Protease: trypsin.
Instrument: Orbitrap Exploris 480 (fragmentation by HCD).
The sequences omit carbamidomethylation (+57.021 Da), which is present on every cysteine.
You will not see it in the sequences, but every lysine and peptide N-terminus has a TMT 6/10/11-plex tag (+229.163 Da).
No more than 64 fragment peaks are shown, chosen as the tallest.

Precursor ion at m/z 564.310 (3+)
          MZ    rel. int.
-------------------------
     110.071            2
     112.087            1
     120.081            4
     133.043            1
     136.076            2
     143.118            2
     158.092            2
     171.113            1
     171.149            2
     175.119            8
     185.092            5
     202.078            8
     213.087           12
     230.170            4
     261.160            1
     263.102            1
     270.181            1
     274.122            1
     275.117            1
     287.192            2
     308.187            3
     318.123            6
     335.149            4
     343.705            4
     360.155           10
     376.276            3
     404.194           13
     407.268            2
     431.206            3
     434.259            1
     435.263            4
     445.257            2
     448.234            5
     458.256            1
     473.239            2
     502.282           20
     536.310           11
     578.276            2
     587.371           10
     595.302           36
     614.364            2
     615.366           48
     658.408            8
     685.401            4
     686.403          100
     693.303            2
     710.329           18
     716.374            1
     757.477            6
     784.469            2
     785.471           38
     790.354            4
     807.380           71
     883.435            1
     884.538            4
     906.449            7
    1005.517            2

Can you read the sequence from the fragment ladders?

Since the precursor at m/z 564.310 has charge 3+, its neutral mass is 1689.908 Da.

y ions, from the C-terminus, starting at water plus a proton (19.018):
y1 175.119: +156.101 = R
y2 335.149: +160.030 = C(+57.02)
y3 448.234: +113.085 = L/I
y4 595.302: +147.068 = F
y5 710.329: +115.027 = D
y6 807.380: +97.051 = P
y7 906.449: +99.069 = V
y8 1005.517: +99.068 = V
End of the y ladder to MH+: 685.40 = a gap (residues unknown)

For the b series, read from the N-terminus and start from a proton (1.007):
b1 287.192: +286.185 = G with the terminal +229.16
b3 445.257: +158.065 = a gap, perhaps A + S, or G + T
b4 502.282: +57.025 = G
b5 615.366: +113.084 = L/I
b6 686.403: +71.037 = A
b7 785.471: +99.068 = V
b8 884.538: +99.067 = V

Sequence with mass gaps: G<158.065>GLAVVPDFLCR. Read L as L or I.

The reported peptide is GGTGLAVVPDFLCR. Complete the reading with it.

158.065 = GT (calculated 158.069)
Peptide mass: 1689.908 Da (calculated).

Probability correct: 0.99
Peaks accounted for: 112.087: Imm-R-NH3, 120.081: Imm-F, 133.043: Imm-C(cam), 143.118: int(GL-CO), 158.092: y1-NH3, 171.113: int(GL), 175.119: y1, 185.092: int(PD-CO), 213.087: int(PD), 230.170: whole tag, 261.160: int(FL), 263.102: int(DF), 270.181: int(AVV), 274.122: int(LC), 287.192: b1, 318.123: y2-NH3, 335.149: y2, 360.155: int(PDF), 404.194: y6^2+, 431.206: y3-NH3, 445.257: b3, 448.234: y3, 473.239: int(PDFL), 502.282: b4, 578.276: y4-NH3, 587.371: a5, 595.302: y4, 615.366: b5, 658.408: a6, 686.403: b6, 693.303: y5-NH3, 710.329: y5, 757.477: a7, 785.471: b7, 790.354: y6-NH3, 807.380: y6, 884.538: b8, 906.449: y7, 1005.517: y8